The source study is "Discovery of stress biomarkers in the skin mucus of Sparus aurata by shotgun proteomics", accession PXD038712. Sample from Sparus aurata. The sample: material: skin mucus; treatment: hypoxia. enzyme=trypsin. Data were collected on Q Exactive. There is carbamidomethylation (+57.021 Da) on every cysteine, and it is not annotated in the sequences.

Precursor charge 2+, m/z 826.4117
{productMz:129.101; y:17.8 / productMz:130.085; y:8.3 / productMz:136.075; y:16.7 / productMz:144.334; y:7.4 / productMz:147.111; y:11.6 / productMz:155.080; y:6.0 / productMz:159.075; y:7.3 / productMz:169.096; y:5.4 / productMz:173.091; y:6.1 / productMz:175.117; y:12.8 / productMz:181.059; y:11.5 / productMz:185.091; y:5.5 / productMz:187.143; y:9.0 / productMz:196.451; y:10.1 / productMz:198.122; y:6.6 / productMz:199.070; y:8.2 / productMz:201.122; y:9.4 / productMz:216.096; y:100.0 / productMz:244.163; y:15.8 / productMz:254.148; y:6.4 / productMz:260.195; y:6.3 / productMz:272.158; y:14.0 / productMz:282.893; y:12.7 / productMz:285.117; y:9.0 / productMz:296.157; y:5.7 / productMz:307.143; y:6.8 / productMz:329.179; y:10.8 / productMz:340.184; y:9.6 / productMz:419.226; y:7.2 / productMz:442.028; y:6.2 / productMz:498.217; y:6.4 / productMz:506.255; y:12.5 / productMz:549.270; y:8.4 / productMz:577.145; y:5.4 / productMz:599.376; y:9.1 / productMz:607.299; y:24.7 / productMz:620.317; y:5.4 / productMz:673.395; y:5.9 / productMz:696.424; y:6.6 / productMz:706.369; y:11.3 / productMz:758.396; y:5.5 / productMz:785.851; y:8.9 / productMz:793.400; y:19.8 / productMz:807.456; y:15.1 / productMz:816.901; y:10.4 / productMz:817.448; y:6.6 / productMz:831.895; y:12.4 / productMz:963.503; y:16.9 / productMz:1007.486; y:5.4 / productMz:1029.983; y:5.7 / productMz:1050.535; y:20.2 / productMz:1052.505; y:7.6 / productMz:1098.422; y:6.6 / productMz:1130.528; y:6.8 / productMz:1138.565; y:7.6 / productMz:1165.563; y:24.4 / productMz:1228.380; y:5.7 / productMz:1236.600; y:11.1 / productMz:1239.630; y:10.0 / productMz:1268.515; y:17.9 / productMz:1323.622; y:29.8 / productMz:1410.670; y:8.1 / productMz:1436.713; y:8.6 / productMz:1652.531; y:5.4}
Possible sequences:
1. SQISADSGLSVTSGSQK 99%
Elemental formula: C66H114N20O29
Theoretical neutral mass: 1650.8061 Da
Mass error: +1.7 ppm
Bonds covered: 12 of 16
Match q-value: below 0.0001
Protein: MAP kinase-activating death domain protein (MADD, A0A671Y361)
Protein positions: 1193-1209
Measured neutral mass: 1650.809 Da
Order not shown by the fragments: S1-Q2, G8-L9, G14-Q16
Ions assigned: 147.111: y1; 419.226: y4; 506.255: y5; 607.299: y6; 706.369: y7; 793.400: y8; 963.503: y10; 1050.535: y11; 1165.563: y12; 1236.600: y13; 1323.622: y14; 1436.713: y15; 216.096: b2; 329.179: b3; 129.101: y1-H2O; 130.085: y1-NH3; 199.070: b2-NH3; 159.075: internal-SA; 201.122: internal-IS; 254.148: internal-ISA-H2O; 272.158: internal-ISA